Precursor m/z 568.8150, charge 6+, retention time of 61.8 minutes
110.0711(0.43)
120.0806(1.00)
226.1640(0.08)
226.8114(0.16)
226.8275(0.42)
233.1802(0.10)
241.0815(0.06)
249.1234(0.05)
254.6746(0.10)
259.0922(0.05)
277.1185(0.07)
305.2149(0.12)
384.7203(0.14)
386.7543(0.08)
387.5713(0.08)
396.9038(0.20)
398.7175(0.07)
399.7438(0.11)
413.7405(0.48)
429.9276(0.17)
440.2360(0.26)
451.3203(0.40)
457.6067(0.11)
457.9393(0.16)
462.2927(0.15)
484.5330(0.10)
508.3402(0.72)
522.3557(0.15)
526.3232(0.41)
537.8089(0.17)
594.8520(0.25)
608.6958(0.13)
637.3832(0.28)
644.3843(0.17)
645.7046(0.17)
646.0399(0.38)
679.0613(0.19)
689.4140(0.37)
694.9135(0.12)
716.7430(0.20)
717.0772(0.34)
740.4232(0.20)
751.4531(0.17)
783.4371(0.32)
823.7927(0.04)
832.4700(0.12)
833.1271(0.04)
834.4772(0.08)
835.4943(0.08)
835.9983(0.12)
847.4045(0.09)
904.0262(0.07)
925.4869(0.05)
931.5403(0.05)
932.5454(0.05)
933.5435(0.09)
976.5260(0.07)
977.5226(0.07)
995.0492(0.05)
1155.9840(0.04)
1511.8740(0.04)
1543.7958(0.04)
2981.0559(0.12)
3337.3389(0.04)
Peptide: [TMTpro]-GK[TMTpro]EQHVTIPAHQVNAEFFEEGK[TMTpro]
Estimated confidence: high
Mods: a TMTpro tag on the N-terminus, a TMTpro tag on K2 and a TMTpro tag on K22 | Elemental formula: C135[13C]21H242N34[15N]6O44 | Monoisotopic mass: 3406.8455 Da | Matched intensity: 61% | Cleavages seen: 15 of 21 | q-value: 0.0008 | Order not fixed by the main ion series: G1-E3, P9-A10, V13-N14, F17-E19
Assigned peaks:
y1	451.32
y1²⁺	226.16
y2	508.34
y2²⁺	254.67
y3	637.38
b3²⁺	462.29
b4²⁺	526.32
b5²⁺	594.85
b5³⁺	396.90
b6²⁺	644.38
b6³⁺	429.93
b7²⁺	694.91
b8²⁺	751.45
b10²⁺	835.49
b11²⁺	904.03
b12³⁺	645.70
b14³⁺	716.74
b15³⁺	740.42
b16³⁺	783.44
int. EE-H2O	241.08
int. EF-CO	249.12
int. EE	259.09
int. EF	277.12
imm H	110.07
imm F	120.08
cleaved tag	305.21
b12³⁺ isotope	646.04
b14³⁺ isotope	717.08
b10²⁺ isotope	836.00

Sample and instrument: The protease here was trypsin. The mass spectrometer used for acquisition was Orbitrap Fusion Lumos.